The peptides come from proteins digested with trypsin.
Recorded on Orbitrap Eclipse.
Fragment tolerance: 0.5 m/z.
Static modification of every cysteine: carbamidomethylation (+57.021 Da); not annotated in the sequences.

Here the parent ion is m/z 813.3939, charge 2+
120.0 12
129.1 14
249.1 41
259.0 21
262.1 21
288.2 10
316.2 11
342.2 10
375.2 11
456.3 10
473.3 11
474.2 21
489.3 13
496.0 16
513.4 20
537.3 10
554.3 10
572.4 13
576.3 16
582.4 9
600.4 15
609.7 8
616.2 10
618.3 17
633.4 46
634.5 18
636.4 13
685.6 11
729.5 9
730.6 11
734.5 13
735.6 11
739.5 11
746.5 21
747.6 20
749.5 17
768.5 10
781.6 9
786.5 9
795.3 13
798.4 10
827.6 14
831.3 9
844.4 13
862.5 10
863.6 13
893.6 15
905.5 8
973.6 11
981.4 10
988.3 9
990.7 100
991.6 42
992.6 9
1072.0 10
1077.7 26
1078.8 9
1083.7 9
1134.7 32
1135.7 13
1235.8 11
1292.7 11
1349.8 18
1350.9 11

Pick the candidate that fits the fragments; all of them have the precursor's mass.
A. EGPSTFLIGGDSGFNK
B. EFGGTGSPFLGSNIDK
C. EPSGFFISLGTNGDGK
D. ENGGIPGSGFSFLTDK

B - EFGGTGSPFLGSNIDK. Per candidate, the matched b and y ions number 1 for A, 16 for B, 0 for C and 2 for D.

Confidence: high
Marked peaks: y2 (262.1) | y3 (375.2) | y4 (489.3) | y5 (576.3) | y6 (633.4) | y7 (746.5) | y8 (893.6) | y9 (990.7) | y9++ (496.0) | y10 (1077.7) | y11 (1134.7) | y12 (1235.8) | y13 (1292.7) | y14 (1349.8) | b7 (636.4) | y1-H2O (129.1) | y7-NH3 (729.5) | y9-NH3 (973.6) | b2-H2O (259.0) | b3-H2O (316.2) | b5-H2O (474.2) | b7-H2O (618.3) | b9-H2O (862.5) | a2 (249.1) | Imm-F (120.0) | y6 iso1 (634.5) | y9 iso1 (991.6) | y10 iso1 (1078.8) | y11 iso1 (1135.7) | y14 iso1 (1350.9)